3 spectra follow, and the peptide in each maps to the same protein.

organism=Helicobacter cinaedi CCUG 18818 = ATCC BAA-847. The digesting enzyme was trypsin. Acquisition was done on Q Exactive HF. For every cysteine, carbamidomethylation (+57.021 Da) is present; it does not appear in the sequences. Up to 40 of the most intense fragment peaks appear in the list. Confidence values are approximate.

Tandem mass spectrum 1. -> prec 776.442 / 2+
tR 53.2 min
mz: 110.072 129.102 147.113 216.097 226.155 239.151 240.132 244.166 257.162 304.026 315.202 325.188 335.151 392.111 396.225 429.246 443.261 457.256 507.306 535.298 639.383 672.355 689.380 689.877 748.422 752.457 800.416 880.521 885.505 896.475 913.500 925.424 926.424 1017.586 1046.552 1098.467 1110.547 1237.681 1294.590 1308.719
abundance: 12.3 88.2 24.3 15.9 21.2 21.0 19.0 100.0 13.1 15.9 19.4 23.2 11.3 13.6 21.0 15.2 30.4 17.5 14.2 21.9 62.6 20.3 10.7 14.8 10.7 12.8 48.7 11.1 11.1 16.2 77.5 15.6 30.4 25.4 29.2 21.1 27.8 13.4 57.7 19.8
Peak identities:
immonium H 110.072
y1-H2O+ 129.102
y1+ 147.113
y2-H2O+ 226.155
y2+ 244.166
y3+ 315.202
internal PIN 325.188
internal PINA 396.225
y4+ 429.246
b8++ 457.256
a5+ 507.306
b5+ 535.298
y6+ 639.383
b6+ 672.355
b7+ 800.416
y8+ 880.521
a8+ 885.505
b8-NH3+ 896.475
b8+ 913.500
y9+ 1017.586
b11+ 1237.681
b12+ 1308.719
Sequence: LGINHHQIPINAPK
Estimated confidence: 99%

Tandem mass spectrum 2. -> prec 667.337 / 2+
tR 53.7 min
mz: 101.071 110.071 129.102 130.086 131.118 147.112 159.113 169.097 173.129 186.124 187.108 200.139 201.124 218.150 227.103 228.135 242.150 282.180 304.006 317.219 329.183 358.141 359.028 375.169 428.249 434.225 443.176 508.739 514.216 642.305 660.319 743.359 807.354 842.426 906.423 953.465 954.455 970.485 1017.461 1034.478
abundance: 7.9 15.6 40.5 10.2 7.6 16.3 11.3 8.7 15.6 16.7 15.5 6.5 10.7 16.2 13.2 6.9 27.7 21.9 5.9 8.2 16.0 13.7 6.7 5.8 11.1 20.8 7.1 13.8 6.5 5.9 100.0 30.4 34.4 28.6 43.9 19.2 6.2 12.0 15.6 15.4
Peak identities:
immonium Q 101.071
y1-H2O+ 129.102
y1-NH3+ 130.086
y1+ 147.112
a2+ 159.113
b2-H2O+ 169.097
b2+ 187.108
y2-H2O+ 200.139
y2-NH3+ 201.124
y2+ 218.150
internal PE 227.103
internal QV 228.135
internal IQ 242.150
b3-H2O+ 282.180
y3-H2O+ 329.183
internal QVM(ox) 375.169
b4+ 428.249
y4+ 434.225
internal PESE 443.176
y9-H2O++ 508.739
internal PESEA 514.216
y6-H2O+ 642.305
y6+ 660.319
y7-CH4SO+ 743.359
y7+ 807.354
y8-CH4SO+ 842.426
y8+ 906.423
y9-CH4SO+ 970.485
y9-NH3+ 1017.461
y9+ 1034.478
Sequence: VSIQVM(ox)PESEAK
Estimated confidence: 99%

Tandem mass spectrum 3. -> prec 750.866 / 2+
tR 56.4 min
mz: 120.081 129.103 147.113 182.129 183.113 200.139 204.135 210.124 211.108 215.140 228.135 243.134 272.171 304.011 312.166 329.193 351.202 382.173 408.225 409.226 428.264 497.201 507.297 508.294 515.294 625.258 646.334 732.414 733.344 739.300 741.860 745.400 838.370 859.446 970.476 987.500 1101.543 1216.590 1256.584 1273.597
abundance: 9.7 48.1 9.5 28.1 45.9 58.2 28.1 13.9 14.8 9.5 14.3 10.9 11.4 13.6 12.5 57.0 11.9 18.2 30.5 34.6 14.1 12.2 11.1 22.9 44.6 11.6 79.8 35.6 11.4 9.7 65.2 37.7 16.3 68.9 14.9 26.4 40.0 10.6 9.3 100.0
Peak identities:
a2+ 200.139
b2-H2O+ 210.124
b2-NH3+ 211.108
b2+ 228.135
y2+ 272.171
y3-NH3+ 312.166
y3+ 329.193
b4-H2O+ 382.173
y4+ 428.264
b5-NH3+ 497.201
y5+ 515.294
b6-NH3+ 625.258
y6+ 646.334
b7-NH3+ 739.300
p-H2O++ 741.860
y7+ 745.400
b8-NH3+ 838.370
y8+ 859.446
y9-NH3+ 970.476
y9+ 987.500
y10+ 1101.543
y11+ 1216.590
y12-NH3+ 1256.584
y12+ 1273.597
Sequence: QVGDNQNVMSVGPR
Estimated confidence: 99%

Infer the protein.
Catalase (katA, A0AAI8ML34).

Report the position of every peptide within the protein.
QVGDNQNVMSVGPR (14-27), VSIQVMPESEAK (258-269), LGINHHQIPINAPK (345-358).

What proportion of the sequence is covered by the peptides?
They cover 40 of 481 residues (8%).